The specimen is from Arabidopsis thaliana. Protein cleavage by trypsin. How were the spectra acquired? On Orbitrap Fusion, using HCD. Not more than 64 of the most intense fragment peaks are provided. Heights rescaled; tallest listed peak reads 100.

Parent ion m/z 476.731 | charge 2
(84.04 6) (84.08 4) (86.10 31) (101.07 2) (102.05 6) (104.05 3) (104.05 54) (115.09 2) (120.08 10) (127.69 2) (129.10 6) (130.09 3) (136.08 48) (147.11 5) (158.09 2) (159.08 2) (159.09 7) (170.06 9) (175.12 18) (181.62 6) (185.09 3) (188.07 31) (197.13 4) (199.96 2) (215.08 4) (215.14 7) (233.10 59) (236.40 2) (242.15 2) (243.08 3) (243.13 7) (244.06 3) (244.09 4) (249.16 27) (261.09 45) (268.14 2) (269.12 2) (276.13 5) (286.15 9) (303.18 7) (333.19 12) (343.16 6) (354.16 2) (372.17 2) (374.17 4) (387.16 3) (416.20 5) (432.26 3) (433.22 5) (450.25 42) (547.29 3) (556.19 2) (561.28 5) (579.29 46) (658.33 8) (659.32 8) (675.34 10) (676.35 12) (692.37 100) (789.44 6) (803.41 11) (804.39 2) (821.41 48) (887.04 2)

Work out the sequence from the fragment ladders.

The precursor, m/z 476.731 with charge state 2+, has neutral mass 951.447 Da.

y series, C-terminal end first, starting from the mass of water plus a proton (19.018):
y1 175.12: +156.10 = R
y2 303.18: +128.06 = Q
y3 450.25: +147.07 = F
y4 579.29: +129.04 = E
y5 692.37: +113.08 = L/I
y6 821.41: +129.04 = E
From the last y ion up to MH+: 131.04 = M

b series, read from the N-terminus, starting from a proton (1.007):
b2 261.09: +260.08 = a gap consistent with E + M
b3 374.17: +113.08 = L/I

The matching sequence is MELEFQR, which has a calculated mass of 951.448 Da. The steps do not tell L from I, so the letters chosen there are not shown by the ladders.

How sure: 99%
Ions assigned: {"y5": 692.37, "a2": 233.10, "Imm-M": 104.05, "y6": 821.41, "y4": 579.29, "b2": 261.09, "y3": 450.25, "Imm-L/I": 86.10, "y1": 175.12, "y6-H2O": 803.41, "y5-NH3": 675.34, "Imm-F": 120.08, "y2-NH3": 286.15, "internal-EL-CO": 215.14, "internal-EL": 243.13, "y2": 303.18, "Imm-E": 102.05, "Imm-E-H2O": 84.04, "y4-H2O": 561.28, "y3-NH3": 433.22, "internal-FQ": 276.13, "b3": 374.17, "b2-H2O": 243.08, "Imm-Q": 101.07, "internal-ELE-H2O": 354.16, "internal-ELE": 372.17, "y6-NH3": 804.39, "y1-NH3": 158.09}